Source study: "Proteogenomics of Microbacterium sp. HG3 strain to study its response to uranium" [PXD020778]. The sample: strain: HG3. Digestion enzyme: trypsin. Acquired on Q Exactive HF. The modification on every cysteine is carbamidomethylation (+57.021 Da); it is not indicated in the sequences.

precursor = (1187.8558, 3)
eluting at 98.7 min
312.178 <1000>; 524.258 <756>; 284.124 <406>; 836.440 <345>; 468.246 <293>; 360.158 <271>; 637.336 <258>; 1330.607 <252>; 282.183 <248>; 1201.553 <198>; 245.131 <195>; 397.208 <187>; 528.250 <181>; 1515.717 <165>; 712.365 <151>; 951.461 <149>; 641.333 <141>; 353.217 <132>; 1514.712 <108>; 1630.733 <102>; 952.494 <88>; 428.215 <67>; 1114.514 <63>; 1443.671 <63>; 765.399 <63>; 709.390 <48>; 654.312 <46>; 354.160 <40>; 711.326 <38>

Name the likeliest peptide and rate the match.
1) MIDPALADAGLGDAEDDDFDAIESYDAQLPDHR, 0.99

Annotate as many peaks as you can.
b2 = 245.131; internal PAL = 282.183; internal DPA = 284.124; y2 = 312.178; internal PALA = 353.217; b3 = 360.158; internal IDPA = 397.208; internal DAQL = 428.215; internal PALAD = 468.246; y4 = 524.258; b5 = 528.250; y5 = 637.336; b6 = 641.333; b7 = 712.365; y6 = 765.399; y7 = 836.440; y8 = 951.461; y9 = 1114.514; y10 = 1201.553; y11 = 1330.607; y12 = 1443.671; y13 = 1514.712; y13 isotope = 1515.717